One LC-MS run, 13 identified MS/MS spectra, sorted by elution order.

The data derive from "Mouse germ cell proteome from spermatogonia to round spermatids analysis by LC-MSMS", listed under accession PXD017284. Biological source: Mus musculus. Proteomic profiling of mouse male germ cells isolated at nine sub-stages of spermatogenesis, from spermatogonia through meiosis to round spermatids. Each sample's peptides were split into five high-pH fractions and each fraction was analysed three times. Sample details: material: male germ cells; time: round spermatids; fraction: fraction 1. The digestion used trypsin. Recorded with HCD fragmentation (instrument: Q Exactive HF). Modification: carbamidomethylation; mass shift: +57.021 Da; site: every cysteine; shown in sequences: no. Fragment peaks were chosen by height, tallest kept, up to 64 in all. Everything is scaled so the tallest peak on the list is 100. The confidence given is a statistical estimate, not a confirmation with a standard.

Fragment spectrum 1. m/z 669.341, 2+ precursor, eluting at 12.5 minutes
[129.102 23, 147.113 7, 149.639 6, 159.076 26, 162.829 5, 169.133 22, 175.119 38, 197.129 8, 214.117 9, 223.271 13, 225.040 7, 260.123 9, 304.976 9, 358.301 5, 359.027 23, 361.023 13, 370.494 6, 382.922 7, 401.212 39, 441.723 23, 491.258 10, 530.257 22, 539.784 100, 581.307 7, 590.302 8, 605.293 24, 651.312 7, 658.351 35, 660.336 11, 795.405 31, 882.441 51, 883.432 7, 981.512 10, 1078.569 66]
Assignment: TGTPVSHKEPER - almost certain
Source protein: Uncharacterized protein C7orf57 homolog (Gm11992, Q5SS90)
Explained peaks: 175.12: y1; 401.21: y3; 530.26: y4; 658.35: y5; 795.41: y6; 882.44: y7; 441.72: y7++; 981.51: y8; 491.26: y8++; 1078.57: y9; 539.78: y9++; 590.30: y10++; 159.08: b2; 260.12: b3; 581.31: y10-H2O++; 660.34: precursor-H2O++; 169.13: internal-PV-CO; 197.13: internal-PV

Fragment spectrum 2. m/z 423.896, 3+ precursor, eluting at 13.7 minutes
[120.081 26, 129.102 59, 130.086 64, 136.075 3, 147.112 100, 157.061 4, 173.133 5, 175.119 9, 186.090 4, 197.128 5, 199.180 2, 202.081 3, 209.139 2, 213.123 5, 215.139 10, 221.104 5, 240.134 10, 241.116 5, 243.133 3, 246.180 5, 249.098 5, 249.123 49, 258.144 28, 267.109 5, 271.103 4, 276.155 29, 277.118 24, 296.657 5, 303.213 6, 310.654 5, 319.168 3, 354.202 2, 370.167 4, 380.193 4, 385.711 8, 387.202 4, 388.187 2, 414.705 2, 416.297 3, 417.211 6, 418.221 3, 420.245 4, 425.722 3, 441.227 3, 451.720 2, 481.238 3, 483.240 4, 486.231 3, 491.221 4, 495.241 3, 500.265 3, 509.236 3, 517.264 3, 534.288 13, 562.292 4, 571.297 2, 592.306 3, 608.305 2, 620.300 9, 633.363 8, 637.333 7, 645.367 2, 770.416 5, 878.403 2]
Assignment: KELEHVNSSVK - almost certain
Source protein: Golgin subfamily A member 4 (Golga4, Q91VW5)
Explained peaks: 147.11: y1; 246.18: y2; 420.25: y4; 534.29: y5; 633.36: y6; 770.42: y7; 385.71: y7++; 571.30: y10++; 258.14: b2; 500.27: b4; 637.33: b5; 319.17: b5++; 425.72: b7++; 562.29: b10++; 129.10: y1-H2O; 130.09: y1-NH3; 517.26: y5-NH3; 441.23: y8-H2O++; 240.13: b2-H2O; 241.12: b2-NH3; 354.20: b3-NH3; 483.24: b4-NH3; 620.30: b5-NH3; 310.65: b5-NH3++; 417.21: b7-NH3++; 418.22: precursor-NH3+++; 202.08: internal-NS; 215.14: internal-EL-CO; 243.13: internal-EL; 249.10: internal-EH-H2O; 267.11: internal-EH; 380.19: internal-LEH; 509.24: internal-ELEH

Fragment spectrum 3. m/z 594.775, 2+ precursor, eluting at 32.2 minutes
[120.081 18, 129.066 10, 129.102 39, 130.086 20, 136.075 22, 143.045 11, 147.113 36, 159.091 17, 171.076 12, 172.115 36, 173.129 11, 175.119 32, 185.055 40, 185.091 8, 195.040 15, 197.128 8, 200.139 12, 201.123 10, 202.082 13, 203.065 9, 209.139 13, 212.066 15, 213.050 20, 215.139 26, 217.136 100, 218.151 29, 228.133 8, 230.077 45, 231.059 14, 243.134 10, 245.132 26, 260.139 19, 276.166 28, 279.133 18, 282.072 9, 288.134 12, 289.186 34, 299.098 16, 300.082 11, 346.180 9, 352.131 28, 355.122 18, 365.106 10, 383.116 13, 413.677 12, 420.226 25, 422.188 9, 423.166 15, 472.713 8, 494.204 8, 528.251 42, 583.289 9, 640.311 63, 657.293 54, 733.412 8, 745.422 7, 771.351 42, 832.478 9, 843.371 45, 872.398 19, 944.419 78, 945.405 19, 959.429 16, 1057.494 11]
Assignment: MLTWESHER - almost certain
Source protein: Homeodomain-interacting protein kinase 4 (Hipk4, Q3V016)
Explained peaks: 175.12: y1; 528.25: y4; 657.29: y5; 843.37: y6; 422.19: y6++; 944.42: y7; 472.71: y7++; 1057.49: y8; 245.13: b2; 346.18: b3; 413.68: y6-NH3++; 217.14: a2; 159.09: Imm-W
Apparently also in the isolation window: DNSTMGYMAAK/2 at m/z 594.75, with 147.11: y1; 218.15: y2; 230.08: b2; 289.19: y3; 420.23: y4; 583.29: y5; 640.31: y6; 771.35: y7; 872.40: y8; 959.43: y9

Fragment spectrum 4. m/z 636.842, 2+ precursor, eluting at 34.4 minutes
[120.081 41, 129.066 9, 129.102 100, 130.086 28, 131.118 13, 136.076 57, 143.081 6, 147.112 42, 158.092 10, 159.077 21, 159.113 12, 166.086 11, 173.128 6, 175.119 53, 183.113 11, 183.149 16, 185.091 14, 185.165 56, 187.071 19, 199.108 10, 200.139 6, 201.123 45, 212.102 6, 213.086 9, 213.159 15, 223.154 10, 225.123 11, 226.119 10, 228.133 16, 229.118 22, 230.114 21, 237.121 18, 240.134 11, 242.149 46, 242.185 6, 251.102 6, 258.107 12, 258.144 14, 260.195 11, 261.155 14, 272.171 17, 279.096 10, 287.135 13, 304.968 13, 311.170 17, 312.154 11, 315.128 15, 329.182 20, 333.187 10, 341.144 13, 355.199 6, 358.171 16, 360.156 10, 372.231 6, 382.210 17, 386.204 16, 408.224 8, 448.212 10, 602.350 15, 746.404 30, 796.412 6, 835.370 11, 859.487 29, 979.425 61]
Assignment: GEAGVLGSPSAVTK - almost certain
Source protein: Unconventional myosin-IXa (Myo9a, Q8C170)
Explained peaks: 147.11: y1; 602.35: y6; 746.40: y8; 859.49: y9; 187.07: b2; 258.11: b3; 315.13: b4; 129.10: y1-H2O; 130.09: y1-NH3; 159.08: a2; 230.11: a3; 287.14: a4

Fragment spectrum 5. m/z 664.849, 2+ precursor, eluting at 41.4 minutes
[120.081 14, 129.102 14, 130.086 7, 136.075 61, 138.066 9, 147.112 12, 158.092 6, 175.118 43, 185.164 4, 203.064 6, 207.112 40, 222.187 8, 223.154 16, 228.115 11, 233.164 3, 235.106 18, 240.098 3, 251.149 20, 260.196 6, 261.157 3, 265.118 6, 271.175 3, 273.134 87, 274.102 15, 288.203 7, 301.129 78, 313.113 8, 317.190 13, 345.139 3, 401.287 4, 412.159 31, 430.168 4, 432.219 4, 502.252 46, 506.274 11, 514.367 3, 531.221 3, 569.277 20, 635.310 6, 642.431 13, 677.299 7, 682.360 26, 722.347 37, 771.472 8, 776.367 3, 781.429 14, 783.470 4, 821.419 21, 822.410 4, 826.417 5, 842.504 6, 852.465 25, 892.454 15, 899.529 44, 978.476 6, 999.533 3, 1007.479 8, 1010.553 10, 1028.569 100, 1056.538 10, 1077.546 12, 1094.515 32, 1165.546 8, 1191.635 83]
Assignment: HYEGAEQILIR - almost certain
Source protein: L-fucose kinase (Fcsk, Q7TMC8)
Explained peaks: 175.12: y1; 288.20: y2; 401.29: y3; 514.37: y4; 642.43: y5; 771.47: y6; 842.50: y7; 899.53: y8; 1028.57: y9; 1191.64: y10; 301.13: b2; 430.17: b3; 158.09: y1-NH3; 271.18: y2-NH3; 1010.55: y9-H2O; 506.27: y9-NH3++; 412.16: b3-H2O; 569.28: b10-NH3++; 273.13: a2; 136.08: Imm-Y

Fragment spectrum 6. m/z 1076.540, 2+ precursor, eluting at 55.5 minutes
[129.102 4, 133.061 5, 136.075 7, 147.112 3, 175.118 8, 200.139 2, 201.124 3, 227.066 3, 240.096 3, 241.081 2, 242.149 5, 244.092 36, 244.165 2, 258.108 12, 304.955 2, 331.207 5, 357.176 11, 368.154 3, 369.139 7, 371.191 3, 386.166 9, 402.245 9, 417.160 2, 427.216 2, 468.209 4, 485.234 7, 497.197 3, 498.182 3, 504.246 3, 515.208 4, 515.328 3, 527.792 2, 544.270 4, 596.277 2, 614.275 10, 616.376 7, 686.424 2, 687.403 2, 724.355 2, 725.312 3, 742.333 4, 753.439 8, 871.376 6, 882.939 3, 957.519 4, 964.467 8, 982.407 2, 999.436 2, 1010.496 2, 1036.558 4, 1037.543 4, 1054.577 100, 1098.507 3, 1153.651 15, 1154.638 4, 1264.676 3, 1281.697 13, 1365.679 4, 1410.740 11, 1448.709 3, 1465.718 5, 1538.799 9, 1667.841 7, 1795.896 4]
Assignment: DQIQEQEQVPGFHTIAGVR - almost certain
Source protein: Cilia- and flagella-associated protein 57 (Cfap57, Q9D180)
Explained peaks: 175.12: y1; 331.21: y3; 402.25: y4; 515.33: y5; 616.38: y6; 753.44: y7; 957.52: y9; 1054.58: y10; 527.79: y10++; 1153.65: y11; 1281.70: y12; 1410.74: y13; 1538.80: y14; 1667.84: y15; 1795.90: y16; 244.09: b2; 357.18: b3; 485.23: b4; 614.28: b5; 742.33: b6; 871.38: b7; 999.44: b8; 1098.51: b9; 1036.56: y10-H2O; 1037.54: y10-NH3; 1264.68: y12-NH3; 227.07: b2-NH3; 468.21: b4-NH3; 725.31: b6-NH3; 982.41: b8-NH3; 240.10: internal-QE-H2O; 242.15: internal-QI; 258.11: internal-QE; 368.15: internal-QEQ-H2O; 371.19: internal-IQE; 386.17: internal-QEQ; 515.21: internal-QEQE

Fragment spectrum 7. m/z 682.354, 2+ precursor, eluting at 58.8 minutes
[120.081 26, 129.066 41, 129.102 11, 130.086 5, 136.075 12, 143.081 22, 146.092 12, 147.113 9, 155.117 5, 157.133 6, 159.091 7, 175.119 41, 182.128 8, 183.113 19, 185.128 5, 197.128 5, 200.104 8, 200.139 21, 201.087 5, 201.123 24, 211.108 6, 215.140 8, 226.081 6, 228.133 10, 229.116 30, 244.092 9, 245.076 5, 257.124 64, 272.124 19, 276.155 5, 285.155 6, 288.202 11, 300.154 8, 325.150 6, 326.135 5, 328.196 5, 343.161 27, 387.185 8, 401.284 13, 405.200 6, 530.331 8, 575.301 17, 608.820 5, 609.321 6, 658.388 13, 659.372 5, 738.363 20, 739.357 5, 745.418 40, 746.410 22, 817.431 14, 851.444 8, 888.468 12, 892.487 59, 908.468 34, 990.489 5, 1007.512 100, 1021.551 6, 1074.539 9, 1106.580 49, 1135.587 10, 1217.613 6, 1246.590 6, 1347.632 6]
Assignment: VENLGLYGLEEK - almost certain
Source protein: Putative ATP-dependent RNA helicase TDRD12 (Tdrd12, Q9CWU0)
Explained peaks: 147.11: y1; 276.16: y2; 405.20: y3; 575.30: y5; 738.36: y6; 851.44: y7; 908.47: y8; 1021.55: y9; 1135.59: y10; 229.12: b2; 343.16: b3; 1217.61: b11; 129.10: y1-H2O; 130.09: y1-NH3; 387.19: y3-H2O; 211.11: b2-H2O; 325.15: b3-H2O; 326.14: b3-NH3; 609.32: b6-NH3; 201.12: a2; 285.16: internal-NLG; 300.15: internal-GLE; 136.08: Imm-Y

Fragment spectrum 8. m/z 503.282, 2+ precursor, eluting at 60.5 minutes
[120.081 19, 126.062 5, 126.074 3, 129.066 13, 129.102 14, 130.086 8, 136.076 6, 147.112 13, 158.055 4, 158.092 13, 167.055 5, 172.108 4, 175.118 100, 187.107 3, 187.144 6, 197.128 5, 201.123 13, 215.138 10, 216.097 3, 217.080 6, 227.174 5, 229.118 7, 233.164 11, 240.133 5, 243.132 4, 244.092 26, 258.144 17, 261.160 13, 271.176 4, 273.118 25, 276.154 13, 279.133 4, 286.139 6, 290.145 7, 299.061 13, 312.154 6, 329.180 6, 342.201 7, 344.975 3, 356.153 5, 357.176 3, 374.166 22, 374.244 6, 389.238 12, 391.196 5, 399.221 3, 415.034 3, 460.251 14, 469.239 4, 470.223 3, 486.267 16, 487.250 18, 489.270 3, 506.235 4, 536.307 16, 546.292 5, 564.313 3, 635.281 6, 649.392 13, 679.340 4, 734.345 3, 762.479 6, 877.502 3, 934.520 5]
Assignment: AGDLLFIEK - almost certain
Source protein: Chromatin assembly factor 1 subunit A (Chaf1a, Q9QWF0)
Explained peaks: 147.11: y1; 276.15: y2; 389.24: y3; 536.31: y4; 649.39: y5; 762.48: y6; 877.50: y7; 934.52: y8; 129.07: b2; 244.09: b3; 357.18: b4; 129.10: y1-H2O; 130.09: y1-NH3; 258.14: y2-H2O; 216.10: a3; 329.18: a4; 286.14: internal-GDL; 342.20: internal-DLL; 374.24: internal-LLF; 399.22: internal-GDLL; 489.27: internal-DLLF; 120.08: Imm-F

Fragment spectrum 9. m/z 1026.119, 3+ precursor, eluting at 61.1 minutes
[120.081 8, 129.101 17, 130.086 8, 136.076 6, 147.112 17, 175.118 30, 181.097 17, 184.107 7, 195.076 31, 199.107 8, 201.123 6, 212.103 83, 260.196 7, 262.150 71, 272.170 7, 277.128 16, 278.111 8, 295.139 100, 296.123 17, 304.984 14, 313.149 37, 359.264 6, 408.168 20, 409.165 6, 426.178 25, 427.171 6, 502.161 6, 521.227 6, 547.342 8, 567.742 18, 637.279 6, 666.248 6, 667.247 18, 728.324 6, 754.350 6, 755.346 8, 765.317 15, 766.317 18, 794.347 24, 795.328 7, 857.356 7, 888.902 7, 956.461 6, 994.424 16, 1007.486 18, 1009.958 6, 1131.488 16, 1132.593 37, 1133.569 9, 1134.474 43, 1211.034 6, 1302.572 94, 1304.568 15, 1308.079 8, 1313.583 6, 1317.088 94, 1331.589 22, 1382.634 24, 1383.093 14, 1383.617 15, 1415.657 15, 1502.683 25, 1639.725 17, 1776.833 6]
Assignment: NPTMPDCELLEHHSLPAPQDCLGSDSR - almost certain
Source protein: Protein phosphatase Slingshot homolog 2 (Ssh2, Q5SW75)
Explained peaks: 175.12: y1; 262.15: y2; 521.23: y5; 794.35: y7; 1134.47: y10; 567.74: y10++; 1302.57: y12; 1415.66: y13; 1502.68: y14; 1639.73: y15; 1776.83: y16; 888.90: y16++; 1009.96: y18++; 1211.03: y21++; 1317.09: y23++; 1382.63: y24++; 212.10: b2; 313.15: b3; 1308.08: y23-H2O++; 195.08: b2-NH3; 295.14: b3-H2O; 296.12: b3-NH3; 426.18: b4-H2O; 427.17: b4-NH3; 184.11: a2; 181.10: internal-PT-H2O; 199.11: internal-PT; 201.12: internal-SL; 502.16: internal-PDCE; 728.32: internal-PDCELL

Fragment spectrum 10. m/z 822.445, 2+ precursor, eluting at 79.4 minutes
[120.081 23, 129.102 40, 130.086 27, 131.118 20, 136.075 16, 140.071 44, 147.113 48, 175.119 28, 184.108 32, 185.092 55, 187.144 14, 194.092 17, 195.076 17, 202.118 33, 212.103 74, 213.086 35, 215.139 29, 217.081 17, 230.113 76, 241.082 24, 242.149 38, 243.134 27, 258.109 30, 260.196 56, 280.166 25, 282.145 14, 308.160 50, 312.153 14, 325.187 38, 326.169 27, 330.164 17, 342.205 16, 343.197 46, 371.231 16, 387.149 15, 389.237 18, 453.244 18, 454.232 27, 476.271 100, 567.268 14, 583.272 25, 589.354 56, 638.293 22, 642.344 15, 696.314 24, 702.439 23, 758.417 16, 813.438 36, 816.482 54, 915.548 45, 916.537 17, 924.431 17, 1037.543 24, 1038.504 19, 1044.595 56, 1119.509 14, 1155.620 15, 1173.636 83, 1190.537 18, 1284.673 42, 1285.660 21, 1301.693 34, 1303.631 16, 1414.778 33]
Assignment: QTLQEEVNLLSELK - almost certain
Source protein: Centromere-associated protein E (Cenpe, Q6RT24)
Explained peaks: 147.11: y1; 260.20: y2; 389.24: y3; 476.27: y4; 589.35: y5; 702.44: y6; 816.48: y7; 915.55: y8; 1044.60: y9; 1173.64: y10; 1301.69: y11; 1414.78: y12; 758.42: y13++; 230.11: b2; 343.20: b3; 129.10: y1-H2O; 130.09: y1-NH3; 371.23: y3-H2O; 1155.62: y10-H2O; 1284.67: y11-NH3; 642.34: y11-H2O++; 212.10: b2-H2O; 213.09: b2-NH3; 325.19: b3-H2O; 326.17: b3-NH3; 453.24: b4-H2O; 454.23: b4-NH3; 583.27: b5-NH3; 1038.50: b9-NH3; 202.12: a2; 813.44: precursor-H2O++; 187.14: internal-TL-CO; 215.14: internal-TL; 217.08: internal-SE; 242.15: internal-LQ; 243.13: internal-EL; 258.11: internal-QE; 312.15: internal-LSE-H2O; 330.16: internal-LSE; 387.15: internal-QEE

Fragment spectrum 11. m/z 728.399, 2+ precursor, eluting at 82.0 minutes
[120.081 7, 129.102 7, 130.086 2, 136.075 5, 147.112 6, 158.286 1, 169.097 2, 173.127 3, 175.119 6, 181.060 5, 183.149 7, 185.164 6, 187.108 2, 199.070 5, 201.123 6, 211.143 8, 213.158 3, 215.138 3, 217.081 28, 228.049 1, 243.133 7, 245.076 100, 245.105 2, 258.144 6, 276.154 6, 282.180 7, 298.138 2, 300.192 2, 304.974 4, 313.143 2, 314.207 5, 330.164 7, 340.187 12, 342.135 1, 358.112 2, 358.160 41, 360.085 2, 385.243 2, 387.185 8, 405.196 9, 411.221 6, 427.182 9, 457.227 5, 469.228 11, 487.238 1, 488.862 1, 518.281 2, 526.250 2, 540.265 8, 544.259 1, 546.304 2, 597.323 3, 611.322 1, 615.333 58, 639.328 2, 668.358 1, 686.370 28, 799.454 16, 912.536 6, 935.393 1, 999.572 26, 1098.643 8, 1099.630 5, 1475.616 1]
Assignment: DELVSLLAPLEEK - almost certain
Source protein: Ankyrin repeat domain 48 (Ankrd48, D3Z4K0)
Explained peaks: 147.11: y1; 276.15: y2; 405.20: y3; 518.28: y4; 615.33: y5; 686.37: y6; 799.45: y7; 912.54: y8; 999.57: y9; 1098.64: y10; 245.08: b2; 358.16: b3; 457.23: b4; 544.26: b5; 129.10: y1-H2O; 130.09: y1-NH3; 258.14: y2-H2O; 387.19: y3-H2O; 597.32: y5-H2O; 668.36: y6-H2O; 526.25: b5-H2O; 639.33: b6-H2O; 217.08: a2; 330.16: a3; 169.10: internal-AP; 173.13: internal-SL-CO; 183.15: internal-PL-CO; 185.16: internal-LV-CO; 187.11: internal-VS; 201.12: internal-SL; 211.14: internal-PL; 213.16: internal-LV; 215.14: internal-EL-CO; 243.13: internal-EL; 282.18: internal-LAP; 300.19: internal-LVS; 314.21: internal-SLL; 340.19: internal-PLE; 385.24: internal-SLLA; 411.22: internal-APLE; 469.23: internal-PLEE

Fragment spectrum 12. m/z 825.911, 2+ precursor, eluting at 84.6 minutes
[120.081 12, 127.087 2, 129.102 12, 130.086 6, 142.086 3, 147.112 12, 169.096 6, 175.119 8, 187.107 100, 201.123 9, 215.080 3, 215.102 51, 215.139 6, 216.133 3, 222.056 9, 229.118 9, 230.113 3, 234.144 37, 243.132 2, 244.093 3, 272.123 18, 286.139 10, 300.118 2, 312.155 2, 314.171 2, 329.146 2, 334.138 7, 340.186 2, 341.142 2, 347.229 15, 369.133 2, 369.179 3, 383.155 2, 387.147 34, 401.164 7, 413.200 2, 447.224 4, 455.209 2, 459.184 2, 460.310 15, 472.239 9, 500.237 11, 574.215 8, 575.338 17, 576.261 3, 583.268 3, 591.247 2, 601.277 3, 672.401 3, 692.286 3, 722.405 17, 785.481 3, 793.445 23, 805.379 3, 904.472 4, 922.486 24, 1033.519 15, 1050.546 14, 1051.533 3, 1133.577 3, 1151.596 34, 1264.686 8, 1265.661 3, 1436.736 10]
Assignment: DVGDLTQEAFDLISK - almost certain
Source protein: Geminin (Gmnn, O88513)
Explained peaks: 147.11: y1; 234.14: y2; 347.23: y3; 460.31: y4; 575.34: y5; 722.41: y6; 793.45: y7; 922.49: y8; 1050.55: y9; 1151.60: y10; 1264.69: y11; 1436.74: y13; 215.10: b2; 272.12: b3; 387.15: b4; 500.24: b5; 601.28: b6; 129.10: y1-H2O; 130.09: y1-NH3; 216.13: y2-H2O; 904.47: y8-H2O; 1033.52: y9-NH3; 1133.58: y10-H2O; 369.13: b4-H2O; 583.27: b6-H2O; 187.11: a2; 472.24: a5; 201.12: internal-IS; 215.14: internal-LT; 229.12: internal-DL; 230.11: internal-TQ; 286.14: internal-GDL; 329.15: internal-QEA; 334.14: internal-AFD; 447.22: internal-AFDL; 120.08: Imm-F

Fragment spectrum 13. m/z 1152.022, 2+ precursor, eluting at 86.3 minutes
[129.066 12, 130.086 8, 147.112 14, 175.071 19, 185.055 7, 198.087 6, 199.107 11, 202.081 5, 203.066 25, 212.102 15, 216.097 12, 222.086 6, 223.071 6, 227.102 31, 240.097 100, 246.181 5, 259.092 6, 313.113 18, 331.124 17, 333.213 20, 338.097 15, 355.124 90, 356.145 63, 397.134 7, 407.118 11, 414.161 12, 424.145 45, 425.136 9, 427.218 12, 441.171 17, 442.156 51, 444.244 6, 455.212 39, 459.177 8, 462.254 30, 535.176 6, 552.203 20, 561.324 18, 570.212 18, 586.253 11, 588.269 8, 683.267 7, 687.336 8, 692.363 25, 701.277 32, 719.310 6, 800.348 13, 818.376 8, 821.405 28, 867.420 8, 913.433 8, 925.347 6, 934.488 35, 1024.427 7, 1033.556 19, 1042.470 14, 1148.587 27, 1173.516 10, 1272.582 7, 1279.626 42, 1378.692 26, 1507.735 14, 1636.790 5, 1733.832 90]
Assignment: (-17.03)-QQDSQPEEVMDVLEMVESVK - almost certain
Source protein: Pinin (Pnn, O35691)
Explained peaks: 147.11: y1; 246.18: y2; 333.21: y3; 462.25: y4; 561.32: y5; 692.36: y6; 821.41: y7; 934.49: y8; 1033.56: y9; 1148.59: y10; 1279.63: y11; 1378.69: y12; 1507.74: y13; 1636.79: y14; 1733.83: y15; 867.42: y15++; 240.10: b2; 355.12: b3; 442.16: b4; 570.21: b5; 925.35: b8; 1024.43: b9; 130.09: y1-NH3; 444.24: y4-H2O; 222.09: b2-H2O; 223.07: b2-NH3; 338.10: b3-NH3; 424.15: b4-H2O; 552.20: b5-H2O; 212.10: a2; 414.16: a4; 175.07: internal-DS-CO; 185.06: internal-DS-H2O; 198.09: internal-SQ-H2O; 199.11: internal-PE-CO; 203.07: internal-DS; 216.10: internal-SQ; 227.10: internal-PE; 259.09: internal-EE; 313.11: internal-QDS-H2O; 331.12: internal-QDS; 356.15: internal-PEE; 455.21: internal-PEEV; 586.25: internal-PEEVM; 701.28: internal-PEEVMD